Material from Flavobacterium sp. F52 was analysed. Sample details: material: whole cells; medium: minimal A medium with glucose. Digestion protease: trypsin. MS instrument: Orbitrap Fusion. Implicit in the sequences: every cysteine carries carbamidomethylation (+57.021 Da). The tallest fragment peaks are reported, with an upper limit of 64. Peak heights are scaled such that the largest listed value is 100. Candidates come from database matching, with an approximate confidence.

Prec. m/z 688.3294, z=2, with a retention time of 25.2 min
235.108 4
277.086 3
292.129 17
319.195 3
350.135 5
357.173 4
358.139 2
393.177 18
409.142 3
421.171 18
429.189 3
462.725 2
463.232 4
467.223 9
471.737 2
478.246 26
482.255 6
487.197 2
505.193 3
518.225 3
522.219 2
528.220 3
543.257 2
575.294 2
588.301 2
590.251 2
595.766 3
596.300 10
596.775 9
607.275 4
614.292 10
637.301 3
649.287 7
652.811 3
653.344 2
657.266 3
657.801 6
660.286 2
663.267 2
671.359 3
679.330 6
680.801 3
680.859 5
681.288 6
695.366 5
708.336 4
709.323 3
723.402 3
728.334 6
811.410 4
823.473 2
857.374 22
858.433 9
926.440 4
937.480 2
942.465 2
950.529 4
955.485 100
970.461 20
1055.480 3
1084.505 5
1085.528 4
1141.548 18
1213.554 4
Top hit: AYGEPYVNYATK
Conf.: near certain
Mods: none | Chemical formula: C64H90N14O20 | Theoretical neutral mass: 1374.6456 Da | Precursor mass error: -1.0 ppm | Share of listed intensity explained: 58% | Bonds covered: 9 of 11 | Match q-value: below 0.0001 | Order taken from the database: A10-K12
Peak identities: 235.108 b2, 292.129 b3, 319.195 y3, 350.135 YGE internal, 393.177 a4, 421.171 b4, 478.246 y8(2+), 482.255 y4, 518.225 b5, 596.300 y5, 652.811 y11(2+), 663.267 b6-18, 679.330 p-18(2+), 681.288 b6, 695.366 y6, 708.336 PYVNYA internal, 858.433 y7, 937.480 y8-18, 955.485 y8, 1141.548 y10